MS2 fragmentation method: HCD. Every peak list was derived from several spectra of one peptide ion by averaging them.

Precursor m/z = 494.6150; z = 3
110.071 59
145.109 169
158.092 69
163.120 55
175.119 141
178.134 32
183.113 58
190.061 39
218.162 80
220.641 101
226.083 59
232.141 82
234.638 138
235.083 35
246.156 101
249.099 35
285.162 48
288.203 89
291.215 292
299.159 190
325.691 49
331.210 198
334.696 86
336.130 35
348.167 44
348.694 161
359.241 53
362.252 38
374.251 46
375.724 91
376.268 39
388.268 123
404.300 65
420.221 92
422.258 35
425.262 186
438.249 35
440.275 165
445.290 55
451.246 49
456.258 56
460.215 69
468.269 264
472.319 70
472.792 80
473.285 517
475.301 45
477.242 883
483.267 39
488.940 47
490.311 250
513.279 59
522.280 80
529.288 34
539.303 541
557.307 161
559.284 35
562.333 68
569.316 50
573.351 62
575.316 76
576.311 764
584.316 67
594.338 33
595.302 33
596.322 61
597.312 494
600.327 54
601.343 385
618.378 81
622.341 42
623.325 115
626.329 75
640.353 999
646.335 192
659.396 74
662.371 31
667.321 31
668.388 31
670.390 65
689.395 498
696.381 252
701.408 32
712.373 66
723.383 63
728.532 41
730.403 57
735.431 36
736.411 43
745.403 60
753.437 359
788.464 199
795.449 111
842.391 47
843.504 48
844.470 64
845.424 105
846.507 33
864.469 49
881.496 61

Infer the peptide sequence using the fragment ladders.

The precursor sits at m/z 494.6150 with charge 3+, so the neutral mass is 1480.823 Da.

The y series goes from the C-terminus, and its starting value is water plus a proton (19.018):
y1 175.119: +156.101 = R
y2 288.203: +113.084 = L/I
y3 425.262: +137.059 = H
y4 539.303: +114.041 = N
y5 640.353: +101.050 = T
y6 753.437: +113.084 = L/I
y7 881.496: +128.059 = Q
From the last y ion to the intact peptide (MH+): 600.33 = a stretch that the mass alone does not identify

b series (read from the N-terminus; start 1.007, a proton):
b1 246.156: +245.149 = T with the terminal +144.10
b2 359.241: +113.085 = L/I
b3 473.285: +114.044 = N
b4 601.343: +128.058 = Q

We match the spectrum to (+144.10)-TLNQQLTNHIR, calculated mass 1480.823 Da. The ladders do not distinguish L from I.

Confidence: almost certain
Peaks accounted for:
110.071	imm(H)
145.109	cleaved tag
158.092	y1-NH3
175.119	y1
218.162	a1
246.156	b1
288.203	y2
359.241	b2
425.262	y3
445.290	a3
456.258	b3-NH3
473.285	b3
488.940	precursor-NH3+++
522.280	y4-NH3
539.303	y4
573.351	a4
584.316	b4-NH3
601.343	b4
622.341	y5-H2O
623.325	y5-NH3
640.353	y5
712.373	b5-NH3
735.431	y6-H2O
736.411	y6-NH3
753.437	y6
864.469	y7-NH3
881.496	y7